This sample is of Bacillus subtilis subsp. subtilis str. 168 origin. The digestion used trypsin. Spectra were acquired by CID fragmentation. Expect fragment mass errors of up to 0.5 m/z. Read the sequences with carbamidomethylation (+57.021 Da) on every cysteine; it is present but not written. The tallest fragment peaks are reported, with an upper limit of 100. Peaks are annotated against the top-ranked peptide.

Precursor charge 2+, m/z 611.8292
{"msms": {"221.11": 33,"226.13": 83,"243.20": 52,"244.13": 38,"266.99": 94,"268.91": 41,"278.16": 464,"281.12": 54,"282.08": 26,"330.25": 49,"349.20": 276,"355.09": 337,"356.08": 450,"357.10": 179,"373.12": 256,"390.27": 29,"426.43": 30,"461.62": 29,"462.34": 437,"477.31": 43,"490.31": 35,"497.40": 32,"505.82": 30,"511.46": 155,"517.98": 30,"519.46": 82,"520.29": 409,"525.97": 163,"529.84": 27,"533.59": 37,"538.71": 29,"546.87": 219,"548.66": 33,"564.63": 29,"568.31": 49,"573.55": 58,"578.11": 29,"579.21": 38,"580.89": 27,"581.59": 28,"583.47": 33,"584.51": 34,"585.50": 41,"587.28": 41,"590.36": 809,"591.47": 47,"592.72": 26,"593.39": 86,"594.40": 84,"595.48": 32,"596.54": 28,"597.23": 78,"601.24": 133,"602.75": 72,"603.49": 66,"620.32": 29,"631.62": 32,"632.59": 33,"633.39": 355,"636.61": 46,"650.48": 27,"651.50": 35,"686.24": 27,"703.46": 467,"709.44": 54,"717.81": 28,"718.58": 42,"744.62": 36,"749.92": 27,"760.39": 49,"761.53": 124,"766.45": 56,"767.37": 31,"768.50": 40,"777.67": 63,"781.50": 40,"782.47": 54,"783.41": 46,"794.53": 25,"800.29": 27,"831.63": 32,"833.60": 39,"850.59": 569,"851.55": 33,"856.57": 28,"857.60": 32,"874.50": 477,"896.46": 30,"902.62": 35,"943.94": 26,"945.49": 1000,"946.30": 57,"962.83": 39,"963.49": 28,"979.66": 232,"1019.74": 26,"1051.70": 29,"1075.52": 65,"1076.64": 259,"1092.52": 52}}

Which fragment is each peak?
278.16 y_2, 349.20 y_3, 462.34 y_4, 590.36 y_5, 703.46 y_6, 850.59 y_7, 979.66 y_8, 546.87 y_9++, 373.12 b_3, 520.29 b_4, 633.39 b_5, 761.53 b_6, 874.50 b_7, 945.49 b_8, 1076.64 b_9, 226.13 b_2-H2O, 856.57 b_7-H2O, 591.47 y_5 13C, 851.55 y_7 13C, 946.30 b_8 13C

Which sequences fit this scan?
(+43.01)-SLEFLQIAMK
Certainty: fairly confident
Competing matches: -

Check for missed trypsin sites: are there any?
None present.